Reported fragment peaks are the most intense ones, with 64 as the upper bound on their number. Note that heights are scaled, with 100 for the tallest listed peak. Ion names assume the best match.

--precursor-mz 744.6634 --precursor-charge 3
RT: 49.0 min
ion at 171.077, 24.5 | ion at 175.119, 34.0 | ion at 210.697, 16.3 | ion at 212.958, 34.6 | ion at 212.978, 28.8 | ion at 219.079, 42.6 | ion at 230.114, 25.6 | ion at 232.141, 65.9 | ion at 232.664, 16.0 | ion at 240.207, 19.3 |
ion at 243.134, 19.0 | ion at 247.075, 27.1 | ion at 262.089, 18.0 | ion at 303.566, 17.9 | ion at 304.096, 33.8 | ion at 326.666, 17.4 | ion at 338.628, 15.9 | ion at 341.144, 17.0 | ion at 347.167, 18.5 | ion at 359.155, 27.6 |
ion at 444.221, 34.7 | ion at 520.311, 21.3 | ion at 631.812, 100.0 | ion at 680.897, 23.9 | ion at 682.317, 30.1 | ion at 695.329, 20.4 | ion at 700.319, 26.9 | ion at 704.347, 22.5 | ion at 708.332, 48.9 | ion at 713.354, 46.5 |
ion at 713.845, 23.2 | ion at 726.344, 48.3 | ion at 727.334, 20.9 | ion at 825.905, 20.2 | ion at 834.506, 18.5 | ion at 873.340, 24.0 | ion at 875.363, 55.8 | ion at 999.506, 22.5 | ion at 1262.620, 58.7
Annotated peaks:
175.119	y1
232.141	y2
347.167	y3
444.221	y4
695.329	y6
1262.620	y11
631.812	y11++
713.354	y12++
247.075	b2
304.096	b3
704.347	y12-H2O++
825.905	y14-NH3++
219.079	a2
230.114	int QT
243.134	int EI
Suggested sequence: DMGSC[+71.0371]EIYPQTIQHNPN[+0.9840]GR (confidence 0.99)
PTMs: propionamide on C5 and deamidation on N17
Molecular formula: C92H142N28O33S2
Monoisotopic mass: 2230.9736 Da
Precursor error: -2.3 ppm
Backbone bonds with an ion: 9 of 18
Protein match: Coatomer subunit beta' (COPB2, P35605)
Position in protein: 347-365
Species: Bos taurus

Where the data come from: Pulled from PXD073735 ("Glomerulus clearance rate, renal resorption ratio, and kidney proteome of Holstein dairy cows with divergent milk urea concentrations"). The biological material was derived from Bos taurus. Recorded for this sample: strain: German Holstein; material: kidney cortex and medulla; medium: total mixed ration, 15% crude protein. Protein digestion was performed with trypsin. The measurements were made on Q Exactive HF.